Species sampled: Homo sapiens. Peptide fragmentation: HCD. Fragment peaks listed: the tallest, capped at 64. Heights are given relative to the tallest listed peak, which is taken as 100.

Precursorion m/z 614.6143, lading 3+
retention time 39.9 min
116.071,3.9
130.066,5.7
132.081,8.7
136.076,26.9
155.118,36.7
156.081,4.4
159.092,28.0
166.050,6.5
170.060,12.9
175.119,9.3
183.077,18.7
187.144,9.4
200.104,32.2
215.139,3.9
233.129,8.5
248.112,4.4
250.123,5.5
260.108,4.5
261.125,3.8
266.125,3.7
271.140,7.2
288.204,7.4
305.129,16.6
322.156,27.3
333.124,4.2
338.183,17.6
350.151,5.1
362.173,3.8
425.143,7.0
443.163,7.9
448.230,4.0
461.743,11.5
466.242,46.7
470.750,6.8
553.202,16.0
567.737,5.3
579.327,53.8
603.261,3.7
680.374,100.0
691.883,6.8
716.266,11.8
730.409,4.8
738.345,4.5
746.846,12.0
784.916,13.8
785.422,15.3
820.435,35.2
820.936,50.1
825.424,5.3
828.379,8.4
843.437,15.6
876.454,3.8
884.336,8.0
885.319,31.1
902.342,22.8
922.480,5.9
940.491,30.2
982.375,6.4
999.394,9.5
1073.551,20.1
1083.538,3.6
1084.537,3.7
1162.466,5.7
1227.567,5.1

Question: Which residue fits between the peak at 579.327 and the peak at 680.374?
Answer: The two peaks differ by 101.047; this matches threonine (T), residue mass 101.048.

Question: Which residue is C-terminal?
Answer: Residue: arginine (R).

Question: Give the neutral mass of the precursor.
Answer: Result 1840.821 Da; calc: (m/z − 1.00728) × 3.

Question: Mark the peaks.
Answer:
175.12,y1 +R
338.18,y2 +Y
466.24,y3 +Q
579.33,y4 +L
680.37,y5 +T
843.44,y6 +Y
940.49,y7 +P
470.75,y7++
1227.57,y10 +GDD
746.85,y13++ +GAH
828.38,y14++ +Y
350.15,b2 +WY
902.34,b8
999.39,b9 +P
1162.47,b10 +Y
448.23,y3-H2O
825.42,y6-H2O
922.48,y7-H2O
461.74,y7-H2O++
884.34,b8-H2O
322.16,a2
187.14,int TL-CO
215.14,int TL
233.13,int PY-CO
261.13,int PY
266.13,int GAH
362.17,int PYT
425.14,int HGDD
136.08,imm. Y
159.09,imm. W

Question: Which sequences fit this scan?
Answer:
- WYGAHGDDPYTLQYR | 0.99

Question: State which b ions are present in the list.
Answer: b2, b8, b9 and b10.

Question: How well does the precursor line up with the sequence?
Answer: Calculation gives m/z 614.6129, hence an error of +2.3 ppm.